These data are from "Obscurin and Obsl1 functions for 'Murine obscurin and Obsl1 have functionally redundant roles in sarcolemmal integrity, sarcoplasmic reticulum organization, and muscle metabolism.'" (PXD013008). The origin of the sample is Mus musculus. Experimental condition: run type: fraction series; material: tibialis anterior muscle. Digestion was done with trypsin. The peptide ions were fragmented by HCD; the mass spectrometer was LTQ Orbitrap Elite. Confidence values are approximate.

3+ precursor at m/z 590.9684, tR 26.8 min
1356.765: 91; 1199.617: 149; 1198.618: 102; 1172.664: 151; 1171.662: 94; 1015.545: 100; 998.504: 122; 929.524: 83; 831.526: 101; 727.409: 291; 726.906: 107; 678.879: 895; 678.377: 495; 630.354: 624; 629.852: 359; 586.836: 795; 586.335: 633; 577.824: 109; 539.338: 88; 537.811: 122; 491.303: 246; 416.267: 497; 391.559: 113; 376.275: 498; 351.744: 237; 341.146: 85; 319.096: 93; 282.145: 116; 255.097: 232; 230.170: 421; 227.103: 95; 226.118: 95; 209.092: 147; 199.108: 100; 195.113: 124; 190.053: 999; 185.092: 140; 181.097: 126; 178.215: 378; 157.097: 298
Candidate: (ac)-M(ox)EPPSPQDEGLRK(tmt)
ID confidence: 0.99
Elemental formula: C72[13C]4H124N19[15N]O26S | Matched intensity: 67% | Cleavages seen: 9 of 12 | Source protein: Voltage-dependent L-type calcium channel subunit alpha-1S (Cacna1s, Q02789) | Observed mass: 1769.883 Da
Peak labels: 157.097 int PS-CO, 185.092 int PS, 190.053 b(1), 195.113 int PP, 199.108 int EP-CO, 209.092 int EP-H2O, 226.118 int PQ, 227.103 int EP, 230.170 tag ion, 255.097 b(2)-CH4SO, 282.145 int PPS, 319.096 b(2), 341.146 int PQD, 351.744 y(4)(2+), 376.275 y(1), 416.267 y(5)(2+), 537.811 y(7)(2+), 577.824 y(8)-NH3(2+), 586.335 y(8)(2+), 586.836 y(8)(2+) isotope, 629.852 y(9)(2+), 678.377 y(10)(2+), 726.906 y(11)(2+), 831.526 y(5), 929.524 y(6)-NH3, 1171.662 y(8)